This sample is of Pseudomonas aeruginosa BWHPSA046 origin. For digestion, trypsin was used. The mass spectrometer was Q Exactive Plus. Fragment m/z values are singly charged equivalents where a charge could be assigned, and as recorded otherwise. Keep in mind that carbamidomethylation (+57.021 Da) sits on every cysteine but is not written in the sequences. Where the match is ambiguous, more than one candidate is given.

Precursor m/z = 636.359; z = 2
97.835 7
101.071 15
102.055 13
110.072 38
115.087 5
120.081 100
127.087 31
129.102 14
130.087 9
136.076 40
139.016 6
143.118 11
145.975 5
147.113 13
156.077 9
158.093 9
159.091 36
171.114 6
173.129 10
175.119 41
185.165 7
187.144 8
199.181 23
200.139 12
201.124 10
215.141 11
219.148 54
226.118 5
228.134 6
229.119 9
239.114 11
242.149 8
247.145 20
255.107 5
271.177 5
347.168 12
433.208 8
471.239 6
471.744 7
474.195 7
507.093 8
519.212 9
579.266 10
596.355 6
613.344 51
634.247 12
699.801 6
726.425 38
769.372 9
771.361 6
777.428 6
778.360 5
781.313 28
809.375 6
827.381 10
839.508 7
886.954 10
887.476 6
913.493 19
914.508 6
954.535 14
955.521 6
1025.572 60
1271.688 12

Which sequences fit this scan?
FVADLLGGQPVR
Match probability: 99%

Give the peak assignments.
120.081 is imm. F; 1025.572 is y10; 219.148 is a2; 613.344 is y6; 175.119 is y1; 726.425 is y7; 247.145 is b2; 101.071 is imm. Q; 954.535 is y9; 143.118 is int VA-CO; 201.124 is int DL-CO; 229.119 is int DL; 158.093 is y1-NH3; 433.208 is b4; 839.508 is y8; 171.114 is int VA; 228.134 is int LGG; 226.118 is int QP

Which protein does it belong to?
Precorrin-3B C(17)-methyltransferase (cobJ, A0A643EMF8), residues 156 to 167 (not unique: other genes encoding it, 3).

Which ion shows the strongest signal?
Identity of m/z 120.081: imm. F - the immonium ion of phenylalanine.

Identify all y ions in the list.
y1, y6, y7, y8, y9 and y10.